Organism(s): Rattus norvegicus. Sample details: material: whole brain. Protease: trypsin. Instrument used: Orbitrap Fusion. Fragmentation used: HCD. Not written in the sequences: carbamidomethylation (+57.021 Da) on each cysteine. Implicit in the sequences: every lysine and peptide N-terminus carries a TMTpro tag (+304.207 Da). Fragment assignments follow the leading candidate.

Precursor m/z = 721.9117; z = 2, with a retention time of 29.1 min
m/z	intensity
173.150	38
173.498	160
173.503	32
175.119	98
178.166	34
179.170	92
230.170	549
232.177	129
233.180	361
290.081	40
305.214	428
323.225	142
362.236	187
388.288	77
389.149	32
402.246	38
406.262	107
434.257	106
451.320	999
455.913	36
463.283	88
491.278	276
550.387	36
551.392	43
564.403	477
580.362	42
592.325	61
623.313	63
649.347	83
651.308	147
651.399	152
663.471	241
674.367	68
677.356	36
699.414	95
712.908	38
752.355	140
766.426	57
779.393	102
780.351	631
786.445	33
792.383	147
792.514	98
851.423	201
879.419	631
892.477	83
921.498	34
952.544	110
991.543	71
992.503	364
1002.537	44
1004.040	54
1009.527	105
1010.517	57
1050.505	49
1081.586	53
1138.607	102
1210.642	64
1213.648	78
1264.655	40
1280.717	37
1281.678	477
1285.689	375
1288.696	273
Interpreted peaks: 451.320 -> y1 | 564.403 -> y2 | 663.471 -> y3 | 792.514 -> y4 | 952.544 -> y5 | 1081.586 -> y6 | 362.236 -> b1 | 491.278 -> b2 | 651.308 -> b3 | 780.351 -> b4 | 879.419 -> b5 | 992.503 -> b6 | 463.283 -> a2 | 623.313 -> a3 | 752.355 -> a4 | 851.423 -> a5 | 712.908 -> p-H2O^2 | 290.081 -> int. EC | 389.149 -> int. CEV | 305.214 -> cleaved tag
Candidates, best first: {"GECEVLK": 0.99}
Monoisotopic mass: 1441.8096 Da; Mass error: -0.5 ppm; Matched intensity: 52%; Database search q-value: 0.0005; From protein: AP-3 complex subunit delta-1 (Ap3d1, F7F0K5); Observed mass: 1441.809 Da